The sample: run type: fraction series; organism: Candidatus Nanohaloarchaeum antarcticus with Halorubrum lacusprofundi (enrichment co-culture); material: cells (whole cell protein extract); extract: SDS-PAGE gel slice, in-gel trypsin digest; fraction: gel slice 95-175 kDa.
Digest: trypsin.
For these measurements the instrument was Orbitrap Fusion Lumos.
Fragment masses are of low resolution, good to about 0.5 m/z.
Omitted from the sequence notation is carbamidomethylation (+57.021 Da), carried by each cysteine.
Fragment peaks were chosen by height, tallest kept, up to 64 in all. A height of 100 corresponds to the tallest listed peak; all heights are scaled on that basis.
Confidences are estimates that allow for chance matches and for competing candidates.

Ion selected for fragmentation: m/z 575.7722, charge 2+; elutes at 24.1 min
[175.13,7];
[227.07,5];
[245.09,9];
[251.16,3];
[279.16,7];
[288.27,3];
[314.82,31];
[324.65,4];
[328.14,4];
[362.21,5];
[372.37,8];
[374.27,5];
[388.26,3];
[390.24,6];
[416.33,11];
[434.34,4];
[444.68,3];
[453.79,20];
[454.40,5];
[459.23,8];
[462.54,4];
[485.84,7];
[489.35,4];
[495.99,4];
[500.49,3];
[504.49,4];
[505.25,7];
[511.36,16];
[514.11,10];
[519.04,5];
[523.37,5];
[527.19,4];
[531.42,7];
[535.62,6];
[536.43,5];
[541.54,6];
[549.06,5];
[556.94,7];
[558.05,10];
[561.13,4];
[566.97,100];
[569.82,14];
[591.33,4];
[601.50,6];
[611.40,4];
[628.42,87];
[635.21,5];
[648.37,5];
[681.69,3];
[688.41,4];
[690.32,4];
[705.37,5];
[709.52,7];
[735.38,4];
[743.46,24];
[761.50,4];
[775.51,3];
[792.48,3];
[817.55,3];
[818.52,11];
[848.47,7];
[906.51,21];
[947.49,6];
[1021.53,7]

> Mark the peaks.
175.13: y1 +R, 288.27: y2 +L, 416.33: y3 +K, 531.42: y4 +D, 628.42: y5 +P, 314.82: y5^2+, 743.46: y6 +D, 372.37: y6^2+, 906.51: y7 +Y, 453.79: y7^2+, 1021.53: y8 +D, 511.36: y8^2+, 245.09: b2 +ED, 735.38: b6, 611.40: y5-17, 227.07: b2-18, 390.24: b3-18, 505.25: b4-18, 566.97: precursor-18^2+

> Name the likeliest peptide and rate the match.
EDYDPDKLR (0.99)

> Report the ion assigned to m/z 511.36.
At m/z 511.36: y8^2+, corresponding to the last 8 residues (DYDPDKLR), charge 2+.

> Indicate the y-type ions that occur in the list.
y1, y2, y3, y4, y5, y6, y7 and y8.